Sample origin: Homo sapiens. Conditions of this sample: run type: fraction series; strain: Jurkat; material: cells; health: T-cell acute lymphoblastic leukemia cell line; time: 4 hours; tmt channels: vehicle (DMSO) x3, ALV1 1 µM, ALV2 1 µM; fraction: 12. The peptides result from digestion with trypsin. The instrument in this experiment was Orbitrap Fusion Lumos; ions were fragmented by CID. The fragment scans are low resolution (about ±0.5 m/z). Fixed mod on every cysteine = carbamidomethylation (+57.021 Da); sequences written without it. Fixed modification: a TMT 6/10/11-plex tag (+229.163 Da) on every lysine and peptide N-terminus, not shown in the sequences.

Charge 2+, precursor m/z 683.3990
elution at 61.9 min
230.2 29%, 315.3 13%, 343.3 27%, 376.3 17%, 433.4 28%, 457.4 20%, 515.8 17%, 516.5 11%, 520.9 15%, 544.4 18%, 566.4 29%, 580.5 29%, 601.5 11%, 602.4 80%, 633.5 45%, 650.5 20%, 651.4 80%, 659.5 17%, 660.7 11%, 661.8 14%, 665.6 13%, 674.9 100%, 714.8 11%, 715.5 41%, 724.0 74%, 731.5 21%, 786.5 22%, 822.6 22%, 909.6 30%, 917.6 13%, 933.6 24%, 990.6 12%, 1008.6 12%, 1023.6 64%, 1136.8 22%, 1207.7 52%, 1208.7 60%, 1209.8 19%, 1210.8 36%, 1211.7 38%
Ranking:
- LNSGNAFGK [near certain]
Modifications: only the fixed ones; Molecular formula: C55[13C]8H102N14[15N]2O17; Theoretical neutral mass: 1364.7818 Da; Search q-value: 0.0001; Source protein: FAD-dependent oxidoreductase domain-containing protein 2 (FOXRED2, Q8IWF2); Protein's organism: Homo sapiens; Stretches of unproven order: none
Annotation: 376.3 [y1]; 433.4 [y2]; 580.5 [y3]; 651.4 [y4]; 822.6 [y6]; 909.6 [y7]; 1023.6 [y8]; 343.3 [b1]; 457.4 [b2]; 544.4 [b3]; 601.5 [b4]; 715.5 [b5]; 786.5 [b6]; 933.6 [b7]; 990.6 [b8]; 315.3 [a1]; 516.5 [a3]; 674.9 [prec-H2O(2+)]